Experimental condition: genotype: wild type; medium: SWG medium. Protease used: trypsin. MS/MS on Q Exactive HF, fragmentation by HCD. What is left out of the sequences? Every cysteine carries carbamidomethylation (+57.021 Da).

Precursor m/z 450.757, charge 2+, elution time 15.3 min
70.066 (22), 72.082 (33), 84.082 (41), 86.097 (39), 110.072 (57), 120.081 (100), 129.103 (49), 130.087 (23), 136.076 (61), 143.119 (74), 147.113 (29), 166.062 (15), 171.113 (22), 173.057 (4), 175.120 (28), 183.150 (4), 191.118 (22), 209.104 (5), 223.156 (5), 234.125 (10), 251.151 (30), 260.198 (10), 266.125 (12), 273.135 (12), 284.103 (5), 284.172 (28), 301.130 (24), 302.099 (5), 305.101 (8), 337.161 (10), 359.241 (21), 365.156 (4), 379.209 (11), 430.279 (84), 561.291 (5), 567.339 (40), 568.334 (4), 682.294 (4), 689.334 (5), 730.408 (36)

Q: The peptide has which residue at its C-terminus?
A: That is arginine (R).

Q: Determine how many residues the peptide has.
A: It has 8 residues.

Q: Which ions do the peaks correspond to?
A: 175.120 -> y1+ | 359.241 -> y3+ | 430.279 -> y4+ | 567.339 -> y5+ | 284.172 -> y5++ | 730.408 -> y6+ | 171.113 -> b2+ | 143.119 -> a2+ | 209.104 -> int(HA) | 273.135 -> int(YH-CO) | 301.130 -> int(YH) | 72.082 -> Imm-V | 86.097 -> Imm-L/I | 110.072 -> Imm-H | 136.076 -> Imm-Y

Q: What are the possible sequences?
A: AVYHAALR (prob. 0.99)

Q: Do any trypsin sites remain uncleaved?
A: No missed sites.

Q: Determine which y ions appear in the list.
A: y1, y3, y4, y5 and y6.

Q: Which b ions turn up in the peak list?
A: b2.